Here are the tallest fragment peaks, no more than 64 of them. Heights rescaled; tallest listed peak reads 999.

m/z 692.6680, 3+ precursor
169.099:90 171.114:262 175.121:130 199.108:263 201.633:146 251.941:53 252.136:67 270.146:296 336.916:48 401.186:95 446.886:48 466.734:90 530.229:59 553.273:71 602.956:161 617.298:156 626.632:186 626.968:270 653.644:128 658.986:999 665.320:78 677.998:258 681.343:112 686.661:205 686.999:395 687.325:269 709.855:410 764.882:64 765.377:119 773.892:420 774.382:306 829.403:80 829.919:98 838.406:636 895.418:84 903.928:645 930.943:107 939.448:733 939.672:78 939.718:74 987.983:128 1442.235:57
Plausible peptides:
#1 TPAMEQGKTAEQTGEDARR (very strong)
Intensity explained: 84%; Backbone bonds with an ion: 12 of 18; Precursor neutral mass: 2074.982 Da
Annotation: [(169.099, "int. PA"), (171.114, "a(2)+"), (175.121, "y(1)+"), (199.108, "b(2)+"), (201.633, "y(3)++"), (252.136, "b(3)-H2O+"), (270.146, "b(3)+"), (401.186, "b(4)+"), (466.734, "y(8)++"), (530.229, "b(5)+"), (602.956, "y(16)+++"), (617.298, "y(11)++"), (626.632, "y(17)+++"), (626.968, "y(17)+++ M+1"), (658.986, "y(18)+++"), (681.343, "y(12)++"), (686.661, "p-H2O+++"), (686.999, "p-NH3+++"), (687.325, "b(13)++"), (709.855, "y(13)++"), (764.882, "y(14)-H2O++"), (765.377, "y(14)-NH3++"), (773.892, "y(14)++"), (829.403, "y(15)-H2O++"), (838.406, "y(15)++"), (895.418, "y(16)-NH3++"), (903.928, "y(16)++"), (939.448, "y(17)++"), (987.983, "y(18)++")]

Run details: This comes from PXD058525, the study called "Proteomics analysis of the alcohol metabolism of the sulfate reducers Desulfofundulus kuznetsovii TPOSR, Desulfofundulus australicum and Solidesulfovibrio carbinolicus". Sample conditions: material: cells; genotype: wild type; treatment: electron donor: ethanol; dose: 20 mM; medium: sulfate basal medium with cobalt and vitamin B12; time: mid-exponential phase. Peptides were produced with trypsin as the protease. Measured on Orbitrap Exploris 480 (HCD).